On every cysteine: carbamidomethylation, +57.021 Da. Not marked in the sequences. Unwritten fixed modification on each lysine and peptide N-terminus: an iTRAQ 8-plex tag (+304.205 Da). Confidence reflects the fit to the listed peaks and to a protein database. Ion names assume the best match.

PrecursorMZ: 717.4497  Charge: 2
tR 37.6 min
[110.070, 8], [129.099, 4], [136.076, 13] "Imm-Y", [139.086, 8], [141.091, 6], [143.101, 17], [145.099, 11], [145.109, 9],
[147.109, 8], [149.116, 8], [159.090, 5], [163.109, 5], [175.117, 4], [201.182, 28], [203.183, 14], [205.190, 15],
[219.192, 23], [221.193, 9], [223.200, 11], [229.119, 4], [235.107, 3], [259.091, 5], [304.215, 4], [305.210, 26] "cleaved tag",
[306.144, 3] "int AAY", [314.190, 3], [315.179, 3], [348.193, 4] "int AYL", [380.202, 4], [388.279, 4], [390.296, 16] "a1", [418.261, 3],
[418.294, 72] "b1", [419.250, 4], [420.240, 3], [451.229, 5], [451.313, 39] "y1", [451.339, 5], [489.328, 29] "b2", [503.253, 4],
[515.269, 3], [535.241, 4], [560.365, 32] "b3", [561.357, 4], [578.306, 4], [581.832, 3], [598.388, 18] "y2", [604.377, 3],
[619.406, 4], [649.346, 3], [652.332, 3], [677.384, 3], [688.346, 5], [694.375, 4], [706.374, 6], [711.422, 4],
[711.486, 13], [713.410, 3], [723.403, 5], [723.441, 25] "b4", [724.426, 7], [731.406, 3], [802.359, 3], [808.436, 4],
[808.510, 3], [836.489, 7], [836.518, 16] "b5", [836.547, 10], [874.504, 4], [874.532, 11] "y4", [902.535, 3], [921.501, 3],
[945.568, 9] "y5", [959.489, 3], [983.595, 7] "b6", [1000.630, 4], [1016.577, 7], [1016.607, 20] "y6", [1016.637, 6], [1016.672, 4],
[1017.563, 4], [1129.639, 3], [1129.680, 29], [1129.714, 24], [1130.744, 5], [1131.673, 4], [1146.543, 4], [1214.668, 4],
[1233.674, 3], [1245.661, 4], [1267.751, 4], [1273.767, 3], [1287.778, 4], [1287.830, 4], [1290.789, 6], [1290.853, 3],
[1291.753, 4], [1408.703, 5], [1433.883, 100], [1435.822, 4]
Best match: IAAYLFK
ID confidence: 95%
Other contenders: none found
Chemical formula: C56[13C]14H112N14[15N]2O15
Calculated mass: 1432.8903 Da
Observed mass: 1432.885 Da
Order not fixed by the main ion series: none

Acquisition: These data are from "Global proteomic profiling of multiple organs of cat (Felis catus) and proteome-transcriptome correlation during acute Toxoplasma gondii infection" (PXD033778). The sample was obtained from Felis catus. Recorded for this sample: time: 7 days post-infection. Proteolysis: trypsin. Which instrument? TripleTOF 5600.